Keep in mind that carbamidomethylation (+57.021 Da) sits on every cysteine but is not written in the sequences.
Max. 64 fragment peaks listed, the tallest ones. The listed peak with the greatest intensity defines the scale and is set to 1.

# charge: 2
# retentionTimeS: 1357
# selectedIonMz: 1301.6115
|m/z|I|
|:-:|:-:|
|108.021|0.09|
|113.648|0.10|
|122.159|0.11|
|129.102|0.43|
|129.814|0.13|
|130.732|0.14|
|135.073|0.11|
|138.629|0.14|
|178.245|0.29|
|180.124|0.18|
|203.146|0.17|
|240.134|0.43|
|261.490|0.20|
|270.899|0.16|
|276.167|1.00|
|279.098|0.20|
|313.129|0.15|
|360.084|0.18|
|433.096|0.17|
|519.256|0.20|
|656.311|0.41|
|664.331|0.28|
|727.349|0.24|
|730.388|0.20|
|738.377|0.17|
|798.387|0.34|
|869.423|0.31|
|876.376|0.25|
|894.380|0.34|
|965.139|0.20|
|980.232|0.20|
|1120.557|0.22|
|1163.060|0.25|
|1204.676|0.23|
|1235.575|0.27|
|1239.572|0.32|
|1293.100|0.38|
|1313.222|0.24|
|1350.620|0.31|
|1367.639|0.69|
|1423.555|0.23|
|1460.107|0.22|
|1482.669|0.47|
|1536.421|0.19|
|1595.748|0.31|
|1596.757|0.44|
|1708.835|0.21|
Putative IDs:
#1 YDEKKDDLIDQNQQAAAHQDTR 0.99
Chemical formula: C107H168N34O42; Theoretical neutral mass: 2601.2055 Da; Error: +1.1 ppm; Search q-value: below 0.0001; Source protein: Protein translocase subunit SecA (secA, A0A0T7APW0); Protein positions: 1057-1078; Observed mass: 2601.208 Da
Fragment matches: y2+ at 276.167, b2+ at 279.098, y4+ at 519.256, y5+ at 656.311, b5+ at 664.331, y6+ at 727.349, y7+ at 798.387, y8+ at 869.423, b7-H2O+ at 876.376, b7+ at 894.380, b9+ at 1120.557, b10+ at 1235.575, y11+ at 1239.572, p-NH3++ at 1293.100, y12-NH3+ at 1350.620, y12+ at 1367.639, y13+ at 1482.669, y14+ at 1595.748, y14+ isotope at 1596.757, y15+ at 1708.835

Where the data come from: This sample is of Prevotella intermedia ATCC 25611 = DSM 20706 origin. Proteins were digested with trypsin. Recorded on Orbitrap Fusion Lumos.